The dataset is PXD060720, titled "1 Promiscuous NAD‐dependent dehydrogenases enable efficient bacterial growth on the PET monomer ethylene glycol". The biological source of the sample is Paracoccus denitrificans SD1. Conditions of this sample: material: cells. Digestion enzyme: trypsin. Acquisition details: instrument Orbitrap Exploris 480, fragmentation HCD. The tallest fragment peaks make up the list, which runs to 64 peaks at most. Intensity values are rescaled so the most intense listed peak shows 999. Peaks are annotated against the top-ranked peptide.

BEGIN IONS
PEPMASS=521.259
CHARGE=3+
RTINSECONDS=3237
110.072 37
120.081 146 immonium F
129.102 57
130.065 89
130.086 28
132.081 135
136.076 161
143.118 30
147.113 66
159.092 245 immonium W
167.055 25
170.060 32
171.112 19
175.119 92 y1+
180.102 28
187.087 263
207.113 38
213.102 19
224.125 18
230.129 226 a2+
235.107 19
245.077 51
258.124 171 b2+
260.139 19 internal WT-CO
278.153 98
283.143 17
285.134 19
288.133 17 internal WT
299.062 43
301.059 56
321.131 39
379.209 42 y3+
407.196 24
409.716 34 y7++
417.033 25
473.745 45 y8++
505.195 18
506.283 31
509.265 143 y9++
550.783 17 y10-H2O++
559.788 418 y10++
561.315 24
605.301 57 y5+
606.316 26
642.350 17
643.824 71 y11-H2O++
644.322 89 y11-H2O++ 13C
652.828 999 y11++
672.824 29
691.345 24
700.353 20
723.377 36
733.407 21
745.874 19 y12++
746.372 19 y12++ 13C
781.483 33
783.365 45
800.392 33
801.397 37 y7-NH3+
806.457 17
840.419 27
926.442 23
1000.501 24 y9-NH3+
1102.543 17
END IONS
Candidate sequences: {"AWWTAQGRPEGFR": "99%"}
Formula: C72H100N22O18; Theoretical neutral mass: 1560.7586 Da; Bonds covered: 9 of 12; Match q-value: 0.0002; Source protein: dTDP-glucose 4,6-dehydratase (Pden_2121, A1B3W9); Protein positions: 112-124; Observed mass: 1560.755 Da